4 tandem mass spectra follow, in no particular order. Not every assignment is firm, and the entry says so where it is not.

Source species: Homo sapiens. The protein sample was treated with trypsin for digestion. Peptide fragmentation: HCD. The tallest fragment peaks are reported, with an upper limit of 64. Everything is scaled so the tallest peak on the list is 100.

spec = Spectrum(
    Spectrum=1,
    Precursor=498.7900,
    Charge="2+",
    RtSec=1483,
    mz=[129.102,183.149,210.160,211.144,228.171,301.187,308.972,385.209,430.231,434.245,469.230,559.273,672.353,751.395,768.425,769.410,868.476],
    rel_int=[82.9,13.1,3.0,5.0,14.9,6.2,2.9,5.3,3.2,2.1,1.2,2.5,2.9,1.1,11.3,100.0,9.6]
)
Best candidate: KVPLQ(deam)EGPK
Confidence: 0.99
Other possibilities: none
Modified residues: deamidation on Q5; Chemical formula: C45H77N11O14; Explained intensity: 89%
Ions assigned:
  301.187 y3
  430.231 y4
  559.273 y5
  672.353 y6
  769.410 y7
  385.209 y7++
  868.476 y8
  228.171 b2
  129.102 y1-H2O
  751.395 y7-H2O
  210.160 b2-H2O
  211.144 b2-NH3
  469.230 internal-PLQ(deam)E

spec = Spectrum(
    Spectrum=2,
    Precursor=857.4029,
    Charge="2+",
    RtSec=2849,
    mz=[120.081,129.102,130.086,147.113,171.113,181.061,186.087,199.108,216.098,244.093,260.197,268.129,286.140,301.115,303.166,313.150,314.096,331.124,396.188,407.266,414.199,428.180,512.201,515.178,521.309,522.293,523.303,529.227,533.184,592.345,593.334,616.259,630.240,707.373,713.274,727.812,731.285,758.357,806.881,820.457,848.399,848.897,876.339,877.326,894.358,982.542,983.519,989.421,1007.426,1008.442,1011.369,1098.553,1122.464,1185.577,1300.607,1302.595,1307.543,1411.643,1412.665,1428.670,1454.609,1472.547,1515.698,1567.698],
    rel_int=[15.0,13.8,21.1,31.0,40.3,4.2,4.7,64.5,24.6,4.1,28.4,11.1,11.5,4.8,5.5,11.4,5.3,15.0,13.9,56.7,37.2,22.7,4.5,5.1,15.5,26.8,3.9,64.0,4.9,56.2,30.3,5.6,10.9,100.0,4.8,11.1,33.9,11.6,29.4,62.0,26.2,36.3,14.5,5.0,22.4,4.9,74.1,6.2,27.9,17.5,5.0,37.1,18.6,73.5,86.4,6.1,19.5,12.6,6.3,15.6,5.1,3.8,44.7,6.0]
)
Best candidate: TPSQDSDYINAN(deam)FIK
Confidence: 0.50
Other possibilities: TPSQDSDYIN(deam)ANFIK (prob. 0.50)
The doubt is over which residue is modified.
Ions assigned (best match):
  147.113 y1
  260.197 y2
  407.266 y3
  522.293 y4
  593.334 y5
  707.373 y6
  820.457 y7
  983.519 y8
  1098.553 y9
  1185.577 y10
  1300.607 y11
  1428.670 y12
  1515.698 y13
  758.357 y13++
  806.881 y14++
  199.108 b2
  286.140 b3
  414.199 b4
  529.227 b5
  616.259 b6
  731.285 b7
  1007.426 b9
  1307.543 b12
  1454.609 b13
  1567.698 b14
  129.102 y1-H2O
  130.086 y1-NH3
  1411.643 y12-NH3
  268.129 b3-H2O
  396.188 b4-H2O
  512.201 b5-NH3
  713.274 b7-H2O
  876.339 b8-H2O
  877.326 b8-NH3
  989.421 b9-H2O
  171.113 a2
  848.399 prec-H2O++
  848.897 prec-NH3++
  186.087 internal-NA
  216.098 internal-SQ
  244.093 internal-QD
  301.115 internal-NAN(deam)
  313.150 internal-PSQ
  331.124 internal-SQD
  428.180 internal-PSQD
  630.240 internal-PSQDSD
  120.081 F immonium

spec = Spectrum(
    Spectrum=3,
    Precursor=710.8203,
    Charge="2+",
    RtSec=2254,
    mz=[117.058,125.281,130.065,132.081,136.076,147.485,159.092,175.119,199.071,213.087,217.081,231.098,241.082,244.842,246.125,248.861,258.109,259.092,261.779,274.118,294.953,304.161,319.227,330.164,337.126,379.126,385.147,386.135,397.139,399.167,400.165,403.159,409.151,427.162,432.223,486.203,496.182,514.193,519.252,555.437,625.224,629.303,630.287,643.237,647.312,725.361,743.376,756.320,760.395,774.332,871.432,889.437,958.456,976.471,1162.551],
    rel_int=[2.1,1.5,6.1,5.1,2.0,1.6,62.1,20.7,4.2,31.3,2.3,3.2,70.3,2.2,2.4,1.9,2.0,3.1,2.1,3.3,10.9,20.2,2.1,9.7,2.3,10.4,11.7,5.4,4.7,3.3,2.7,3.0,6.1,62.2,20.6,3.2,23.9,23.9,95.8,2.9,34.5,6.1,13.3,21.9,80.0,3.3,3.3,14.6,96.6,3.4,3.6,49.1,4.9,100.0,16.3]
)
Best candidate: (ac)-SEWSELQSQER
Confidence: 0.99
Other possibilities: none
Modified residues: acetylation on the N-terminus; Chemical formula: C59H89N17O24; Explained intensity: 82%
Ions assigned:
  175.119 y1
  304.161 y2
  432.223 y3
  519.252 y4
  647.312 y5
  760.395 y6
  889.437 y7
  976.471 y8
  1162.551 y9
  259.092 b2
  774.332 b6
  629.303 y5-H2O
  630.287 y5-NH3
  743.376 y6-NH3
  871.432 y7-H2O
  958.456 y8-H2O
  241.082 b2-H2O
  427.162 b3-H2O
  514.193 b4-H2O
  643.237 b5-H2O
  756.320 b6-H2O
  231.098 a2
  199.071 internal-SE-H2O
  217.081 internal-SE
  246.125 internal-WS-CO
  258.109 internal-QE
  274.118 internal-WS
  330.164 internal-SEL
  403.159 internal-EWS
  159.092 W immonium

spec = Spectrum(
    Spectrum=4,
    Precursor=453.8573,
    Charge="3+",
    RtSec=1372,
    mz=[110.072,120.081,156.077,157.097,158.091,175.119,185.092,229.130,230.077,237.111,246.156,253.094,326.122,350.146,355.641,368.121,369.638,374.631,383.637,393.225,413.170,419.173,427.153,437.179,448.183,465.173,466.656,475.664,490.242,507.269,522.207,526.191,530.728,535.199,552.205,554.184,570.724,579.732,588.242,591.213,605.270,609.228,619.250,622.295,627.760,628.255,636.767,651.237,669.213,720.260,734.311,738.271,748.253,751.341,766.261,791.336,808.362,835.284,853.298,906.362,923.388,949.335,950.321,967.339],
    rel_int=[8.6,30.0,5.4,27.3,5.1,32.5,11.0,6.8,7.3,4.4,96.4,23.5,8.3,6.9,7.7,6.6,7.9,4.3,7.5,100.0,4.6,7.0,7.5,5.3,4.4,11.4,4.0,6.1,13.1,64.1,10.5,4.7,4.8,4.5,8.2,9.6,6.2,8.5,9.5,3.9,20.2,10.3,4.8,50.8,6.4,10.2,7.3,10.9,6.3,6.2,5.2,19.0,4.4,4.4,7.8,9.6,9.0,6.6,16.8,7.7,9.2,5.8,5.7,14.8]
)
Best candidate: SPDHN(deam)GEDNFAR
Confidence: 0.99
Other possibilities: none
Modified residues: deamidation on N5; Chemical formula: C55H78N18O23; Explained intensity: 88%
Ions assigned:
  175.119 y1
  246.156 y2
  393.225 y3
  507.269 y4
  622.295 y5
  751.341 y6
  808.362 y7
  923.388 y8
  530.728 y9++
  588.242 y10++
  636.767 y11++
  185.092 b2
  437.179 b4
  552.205 b5
  609.228 b6
  738.271 b7
  369.638 b7++
  853.298 b8
  427.153 b8++
  967.339 b9
  158.091 y1-NH3
  229.130 y2-NH3
  490.242 y4-NH3
  605.270 y5-NH3
  734.311 y6-NH3
  791.336 y7-NH3
  906.362 y8-NH3
  579.732 y10-NH3++
  627.760 y11-H2O++
  628.255 y11-NH3++
  419.173 b4-H2O
  591.213 b6-H2O
  720.260 b7-H2O
  835.284 b8-H2O
  949.335 b9-H2O
  950.321 b9-NH3
  475.664 b9-NH3++
  157.097 a2
  448.183 prec-NH3+++
  230.077 internal-DN
  253.094 internal-DH
  350.146 internal-PDH
  368.121 internal-DHN(deam)
  465.173 internal-PDHN(deam)
  651.237 internal-PDHN(deam)GE
  110.072 H immonium
  120.081 F immonium